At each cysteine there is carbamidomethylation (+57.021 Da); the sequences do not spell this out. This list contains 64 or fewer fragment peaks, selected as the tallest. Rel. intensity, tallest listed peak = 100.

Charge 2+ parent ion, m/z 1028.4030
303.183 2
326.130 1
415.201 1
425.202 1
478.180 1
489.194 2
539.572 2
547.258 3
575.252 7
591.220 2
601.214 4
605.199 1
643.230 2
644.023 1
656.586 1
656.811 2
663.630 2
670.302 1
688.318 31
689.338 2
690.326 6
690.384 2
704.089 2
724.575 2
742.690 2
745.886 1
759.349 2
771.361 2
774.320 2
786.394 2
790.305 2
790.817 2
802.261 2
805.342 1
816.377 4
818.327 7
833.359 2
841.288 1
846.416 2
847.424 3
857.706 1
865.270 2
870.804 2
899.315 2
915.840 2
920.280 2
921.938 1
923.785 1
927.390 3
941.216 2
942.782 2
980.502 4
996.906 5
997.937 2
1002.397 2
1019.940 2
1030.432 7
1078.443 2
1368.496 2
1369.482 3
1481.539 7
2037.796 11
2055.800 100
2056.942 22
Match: SCIDVNECDM(ox)GAPCQQR
How sure: 99%
Molecular formula: C77H126N26O32S4
Calculated monoisotopic mass: 2054.7914 Da
Precursor mass error: +0.0 ppm
Cleavages seen: 8 of 16
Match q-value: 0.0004
Observed mass: 2054.791 Da
Peak labels:
303.183 y2
688.318 y5
759.349 y6
816.377 y7
1078.443 y9
1481.539 y12
790.817 y13++
575.252 b5
818.327 b7
1368.496 b12
547.258 a5
2055.800 precursor

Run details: The peptides come from proteins digested with trypsin. The instrument in this experiment was timsTOF Pro.